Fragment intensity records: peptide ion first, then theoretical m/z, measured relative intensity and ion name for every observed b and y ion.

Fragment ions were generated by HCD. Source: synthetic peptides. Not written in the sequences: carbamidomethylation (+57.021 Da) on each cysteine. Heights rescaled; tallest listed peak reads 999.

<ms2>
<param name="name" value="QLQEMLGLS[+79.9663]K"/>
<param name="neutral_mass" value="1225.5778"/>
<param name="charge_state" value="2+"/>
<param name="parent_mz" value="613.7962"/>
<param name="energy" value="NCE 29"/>
<x>147.11 242.15 314.11 370.21 484.22 597.30 728.34 857.38</x>
<I>340 639 250 210 999 809 470 519</I>
<assignment>"y1" "b2" "y2" "b3" "y4" "y5" "y6" "y7"</assignment>
</ms2>

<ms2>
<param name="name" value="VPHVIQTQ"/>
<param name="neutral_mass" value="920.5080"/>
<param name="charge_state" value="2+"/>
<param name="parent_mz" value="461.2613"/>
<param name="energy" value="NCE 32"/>
<x>147.08 197.13 248.12 334.19 337.70 388.23 433.26 489.27 546.34 674.40 775.45 822.45</x>
<I>999 80 589 599 40 40 470 30 360 280 80 30</I>
<assignment>"y1" "b2" "y2" "b3" "b6^2+" "b7^2+" "b4" "y4" "b5" "b6" "b7" "y7"</assignment>
</ms2>

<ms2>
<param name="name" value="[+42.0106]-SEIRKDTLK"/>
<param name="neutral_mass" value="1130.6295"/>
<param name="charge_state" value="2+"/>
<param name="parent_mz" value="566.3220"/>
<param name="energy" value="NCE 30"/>
<x>130.05 147.11 260.20 361.24 386.20 436.73 476.27 493.27 528.28 604.37 656.37 760.47 771.40 872.45 985.53 1002.59</x>
<I>180 999 250 559 90 140 90 180 130 80 130 70 889 390 769 70</I>
<assignment>"b1" "y1" "y2" "y3" "b6^2+" "b7^2+" "y4" "b8^2+" "b4" "y5" "b5" "y6" "b6" "b7" "b8" "y8"</assignment>
</ms2>

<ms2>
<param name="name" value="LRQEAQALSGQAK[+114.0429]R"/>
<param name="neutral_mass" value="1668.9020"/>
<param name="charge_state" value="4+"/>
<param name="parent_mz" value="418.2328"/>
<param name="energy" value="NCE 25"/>
<x>175.12 199.63 244.65 264.15 270.19 291.83 299.67 308.68 337.19 358.20 363.70 380.71 398.25 399.22 417.26 437.25 455.76 472.77 488.29 527.29 527.79 536.80 572.32 598.33 616.35 673.37 726.39 760.41 797.43 873.49 910.51 944.53</x>
<I>140 20 30 220 110 50 410 150 170 30 320 749 160 180 270 390 30 320 709 819 360 70 10 829 290 539 330 999 310 90 30 20</I>
<assignment>"y1" "b3^2+" "y3^2+" "b4^2+" "b2" "y7^3+" "b5^2+" "y4^2+" "y5^2+" "y9^3+" "b6^2+" "y6^2+" "b3" "b7^2+" "y2" "y7^2+" "b8^2+" "y8^2+" "y3" "b4" "b10^2+" "y9^2+" "y10^2+" "b5" "y4" "y5" "b6" "y6" "b7" "y7" "b8" "y8"</assignment>
</ms2>

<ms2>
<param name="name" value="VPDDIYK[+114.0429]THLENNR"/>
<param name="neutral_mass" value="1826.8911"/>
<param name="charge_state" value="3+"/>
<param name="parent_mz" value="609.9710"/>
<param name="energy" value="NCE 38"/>
<x>175.12 197.13 289.16 391.70 403.20 442.22 532.25 563.29 644.82 645.33 701.37 758.88 782.39 816.39 864.92 883.44 1125.58 1288.64</x>
<I>180 90 70 110 200 70 420 210 420 889 100 180 649 240 60 999 360 230</I>
<assignment>"y1" "b2" "y2" "y6^2+" "y3" "y7^2+" "y4" "y8^2+" "y9^2+" "y5" "y10^2+" "y11^2+" "y6" "y12^2+" "y13^2+" "y7" "y8" "y9"</assignment>
</ms2>

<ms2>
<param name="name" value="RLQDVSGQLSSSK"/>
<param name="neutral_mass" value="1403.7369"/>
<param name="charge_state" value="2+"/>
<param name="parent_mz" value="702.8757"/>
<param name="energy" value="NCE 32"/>
<x>147.11 234.14 270.19 321.18 350.19 378.70 398.25 408.21 442.73 499.27 513.28 521.29 542.79 612.35 649.35 699.38 706.37 756.40 793.41 884.46 892.47 997.54 1007.50 1084.57 1135.56 1171.61 1248.64 1258.64</x>
<I>310 559 30 500 30 10 80 599 130 130 669 240 90 350 30 270 100 170 150 999 340 539 50 380 10 330 50 240</I>
<assignment>"y1" "y2" "b2" "y3" "b6^2+" "b7^2+" "b3" "y4" "b8^2+" "b9^2+" "b4" "y5" "b10^2+" "b5" "y6" "b6" "y7" "b7" "y8" "b8" "y9" "b9" "y10" "b10" "y11" "b11" "y12" "b12"</assignment>
</ms2>

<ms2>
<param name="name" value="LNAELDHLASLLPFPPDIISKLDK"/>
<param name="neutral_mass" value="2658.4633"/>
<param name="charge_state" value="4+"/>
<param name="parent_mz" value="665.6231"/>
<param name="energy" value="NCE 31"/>
<x>147.11 228.13 262.14 299.17 375.22 457.26 489.26 503.32 514.80 532.77 563.33 589.31 590.35 636.86 645.86 685.39 694.38 703.43 741.93 793.38 816.52 906.47 931.55 977.51 1028.60 1064.54 1125.65 1177.62 1272.72 1273.70 1290.71 1369.77</x>
<I>40 100 20 20 20 40 10 20 90 40 999 20 50 40 20 90 10 30 20 20 30 20 30 30 150 90 150 80 10 20 50 30</I>
<assignment>"y1" "b2" "y2" "b3" "y3" "y12^3+" "b9^2+" "y4" "y9^2+" "b10^2+" "y10^2+" "b11^2+" "y5" "y11^2+" "b12^2+" "y12^2+" "b13^2+" "y6" "y13^2+" "b7" "y7" "b8" "y8" "b9" "y9" "b10" "y10" "b11" "y11" "y23^2+" "b12" "y12"</assignment>
</ms2>